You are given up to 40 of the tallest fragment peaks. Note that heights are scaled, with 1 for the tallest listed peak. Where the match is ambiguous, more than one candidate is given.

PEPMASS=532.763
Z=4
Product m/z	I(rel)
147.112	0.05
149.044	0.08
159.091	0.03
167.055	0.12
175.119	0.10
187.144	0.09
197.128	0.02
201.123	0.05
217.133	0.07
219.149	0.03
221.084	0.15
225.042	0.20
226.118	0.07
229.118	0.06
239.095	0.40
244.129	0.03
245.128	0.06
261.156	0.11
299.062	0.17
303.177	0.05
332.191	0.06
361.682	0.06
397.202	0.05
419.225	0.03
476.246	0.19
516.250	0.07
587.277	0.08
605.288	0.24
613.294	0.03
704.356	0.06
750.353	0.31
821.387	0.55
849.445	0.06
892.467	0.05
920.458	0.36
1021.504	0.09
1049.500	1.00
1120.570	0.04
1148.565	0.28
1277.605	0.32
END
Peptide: ERPTEHAVEVEFVEGSANK
Certainty: firm, 99%
PTMs: none
Molecular formula: C91H142N26O33
Matched intensity: 69%
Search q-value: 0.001
Protein match: Propionyl-CoA carboxylase alpha chain, mitochondrial (pcca-1, Q19842)
Position in protein: 559-577
Precursor neutral mass: 2127.023 Da
Peak labels:
147.112	y1+
261.156	y2+
332.191	y3+
419.225	y4+
476.246	y5+
605.288	y6+
704.356	y7+
613.294	b5+
750.353	b6+
821.387	b7+
920.458	b8+
1049.500	b9+
1148.565	b10+
1277.605	b11+
244.129	y2-NH3+
587.277	y6-H2O+
516.250	b9-H2O++
892.467	a8+
1021.504	a9+
1120.570	a10+
201.123	internal VE-CO
229.118	internal VE

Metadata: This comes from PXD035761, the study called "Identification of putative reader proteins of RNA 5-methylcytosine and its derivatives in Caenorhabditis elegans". Derived from Caenorhabditis elegans. Sample conditions: material: whole worm lysate, RNA bait pulldown; time: gravid adult; medium: NGM plates with E. coli HB101. Peptides were produced with trypsin as the protease. Instrument for these spectra: Q Exactive. Fragment peaks have been charge-reduced to 1+ wherever their charge could be determined.